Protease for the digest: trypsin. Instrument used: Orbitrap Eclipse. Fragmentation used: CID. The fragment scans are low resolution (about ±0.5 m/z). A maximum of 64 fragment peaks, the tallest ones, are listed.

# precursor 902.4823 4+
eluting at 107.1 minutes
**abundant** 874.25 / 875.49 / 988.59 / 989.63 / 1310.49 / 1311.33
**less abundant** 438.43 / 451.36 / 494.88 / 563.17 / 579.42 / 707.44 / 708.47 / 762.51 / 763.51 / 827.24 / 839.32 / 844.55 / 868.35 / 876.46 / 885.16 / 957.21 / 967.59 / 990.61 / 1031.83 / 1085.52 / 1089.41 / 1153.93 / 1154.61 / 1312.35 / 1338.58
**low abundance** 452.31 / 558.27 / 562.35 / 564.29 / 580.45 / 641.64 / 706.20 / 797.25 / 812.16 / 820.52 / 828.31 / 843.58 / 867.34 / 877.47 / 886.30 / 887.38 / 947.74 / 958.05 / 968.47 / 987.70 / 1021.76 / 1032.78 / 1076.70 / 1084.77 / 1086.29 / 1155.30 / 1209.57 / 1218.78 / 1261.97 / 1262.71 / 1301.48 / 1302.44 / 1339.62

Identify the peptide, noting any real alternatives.
[TMTpro]-LDDNLLPSEEDPALQELESNFLIQQK[TMTpro] (confidence 99%)

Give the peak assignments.
| m/z | ion |
|---|---|
| 438.43 | b5++ |
| 451.36 | y1 |
| 452.31 | y1 isotope |
| 494.88 | b6++ |
| 562.35 | y2-NH3 |
| 579.42 | y2 |
| 580.45 | y2 isotope |
| 707.44 | y3 |
| 708.47 | y3 isotope |
| 762.51 | b4 or y10++ |
| 820.52 | y4 |
| 947.74 | y13++ |
| 988.59 | b6 |
| 989.63 | b6 isotope |
| 1031.83 | y15++ |
| 1089.41 | y16++ |
| 1153.93 | y17++ |
| 1310.49 | y20++ |

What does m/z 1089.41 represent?
The peak at m/z 1089.41 is y16++: the last 16 residues (DPALQELESNFLIQQK), charge 2+.

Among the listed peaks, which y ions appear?
y1, y2, y3, y4, y13, y15, y16, y17 and y20.

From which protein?
FERM domain-containing protein 4B (FRMD4B, Q9Y2L6), residues 487 to 512.